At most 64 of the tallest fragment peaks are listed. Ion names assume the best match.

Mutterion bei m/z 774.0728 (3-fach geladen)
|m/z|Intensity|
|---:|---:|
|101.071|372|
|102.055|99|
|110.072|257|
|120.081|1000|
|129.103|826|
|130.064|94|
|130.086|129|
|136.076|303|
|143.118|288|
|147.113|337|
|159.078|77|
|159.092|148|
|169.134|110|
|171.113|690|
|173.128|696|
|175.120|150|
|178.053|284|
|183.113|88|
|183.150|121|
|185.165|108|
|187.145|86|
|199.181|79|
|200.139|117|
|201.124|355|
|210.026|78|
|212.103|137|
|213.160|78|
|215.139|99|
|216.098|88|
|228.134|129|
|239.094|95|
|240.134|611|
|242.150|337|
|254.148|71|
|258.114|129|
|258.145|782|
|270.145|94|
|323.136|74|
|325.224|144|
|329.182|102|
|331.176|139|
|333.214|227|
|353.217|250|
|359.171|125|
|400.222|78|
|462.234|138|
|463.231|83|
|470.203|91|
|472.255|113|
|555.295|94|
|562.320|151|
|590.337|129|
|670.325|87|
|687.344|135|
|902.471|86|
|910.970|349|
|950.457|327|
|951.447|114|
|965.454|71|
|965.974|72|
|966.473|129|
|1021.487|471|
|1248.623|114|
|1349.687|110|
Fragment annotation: 147.113 -> y1 +K | 462.234 -> y3 +WE | 590.337 -> y4 +K | 950.457 -> y8 | 1021.487 -> y9 +A | 1248.623 -> y11 +NI | 1349.687 -> y12 +T | 910.970 -> y17^2 | 171.113 -> b2 +VA | 258.145 -> b3 +S | 129.103 -> y1-H2O | 130.086 -> y1-NH3 | 687.344 -> y5-H2O | 965.974 -> y18-H2O^2 | 966.473 -> y18-NH3^2 | 240.134 -> b3-H2O | 353.217 -> b4-H2O | 143.118 -> a2 | 159.078 -> int. AS | 173.128 -> int. SI-CO | 183.113 -> int. SI-H2O | 187.145 -> int. LT-CO | 200.139 -> int. NI-CO | 201.124 -> int. SI | 212.103 -> int. PGG | 215.139 -> int. LT | 216.098 -> int. TN | 228.134 -> int. NI | 242.150 -> int. IQ | 329.182 -> int. SIQ | 359.171 -> int. PGGF | 400.222 -> int. ASIQ | 472.255 -> int. PGGFL | 101.071 -> Imm-Q | 102.055 -> Imm-E | 120.081 -> Imm-F | 159.092 -> Imm-W
Best candidate: VASIQPGGFLTNIAGTSDKWEK with an M+1 precursor
Confidence: strong
Other possibilities: -
Modifications: none; Calculated mass: 2318.1907 Da; Explained intensity: 75%; From protein: 17-beta-hydroxysteroid dehydrogenase type 2 (HSD17B2, P37059); Protein positions: 257-278; Neutral mass: 2319.197 Da (M+1 peak)

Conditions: The biological material was derived from Homo sapiens. Recorded for this sample: material: colon tissue; method: LC-MS/MS, Q Exactive HF. Proteolysis was carried out with trypsin. Fragmentation = HCD.